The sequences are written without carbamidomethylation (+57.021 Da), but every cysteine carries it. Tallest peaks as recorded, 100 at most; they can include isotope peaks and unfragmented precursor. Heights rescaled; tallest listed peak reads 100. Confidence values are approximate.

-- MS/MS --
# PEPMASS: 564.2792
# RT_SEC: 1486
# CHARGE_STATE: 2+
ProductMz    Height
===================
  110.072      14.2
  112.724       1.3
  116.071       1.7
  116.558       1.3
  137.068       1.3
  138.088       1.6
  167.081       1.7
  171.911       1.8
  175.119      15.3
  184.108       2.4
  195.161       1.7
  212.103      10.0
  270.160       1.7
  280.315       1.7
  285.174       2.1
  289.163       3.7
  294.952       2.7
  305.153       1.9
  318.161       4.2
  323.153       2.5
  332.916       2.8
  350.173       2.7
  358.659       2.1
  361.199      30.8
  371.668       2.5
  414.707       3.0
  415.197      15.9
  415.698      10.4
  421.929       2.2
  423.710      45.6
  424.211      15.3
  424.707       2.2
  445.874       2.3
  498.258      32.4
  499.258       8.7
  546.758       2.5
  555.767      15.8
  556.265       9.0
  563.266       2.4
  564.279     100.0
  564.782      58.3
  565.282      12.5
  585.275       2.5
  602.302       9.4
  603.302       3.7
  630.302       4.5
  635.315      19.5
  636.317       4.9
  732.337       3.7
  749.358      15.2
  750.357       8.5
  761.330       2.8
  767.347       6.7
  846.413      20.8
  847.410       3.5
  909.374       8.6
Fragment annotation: 110.072 -> H immonium, 175.119 -> y(1), 184.108 -> int(PN-CO), 212.103 -> int(PN), 318.161 -> y(4)++, 361.199 -> y(2), 415.197 -> y(6)-NH3++, 415.698 -> y(6)-NH3++ isotope, 423.710 -> y(6)++, 424.211 -> y(6)++ isotope, 498.258 -> y(3), 499.258 -> y(3) isotope, 555.767 -> prec-NH3++, 556.265 -> prec-NH3++ isotope, 564.279 -> prec++, 564.782 -> prec++ isotope, 565.282 -> prec++ 2nd isotope, 602.302 -> a(6), 603.302 -> a(6) isotope, 630.302 -> b(6), 635.315 -> y(4), 636.317 -> y(4) isotope, 732.337 -> y(5)-NH3, 749.358 -> y(5), 750.357 -> y(5) isotope, 846.413 -> y(6), 847.410 -> y(6) isotope
Putative peptide: [Gln->pyro-Glu]-QGLPNHHWR
Est. probability: 0.99
Modified residues: cyclisation to pyroglutamate on the N-terminus
Theoretical neutral mass: 1126.5421 Da
Protein: Myotubularin (MTM1, Q13496)
Residues: 176-184
Taxon: Homo sapiens
Order not fixed by the main ion series: Q1-L3

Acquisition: The biological material was derived from Homo sapiens. Proteolysis: trypsin. These are HCD spectra.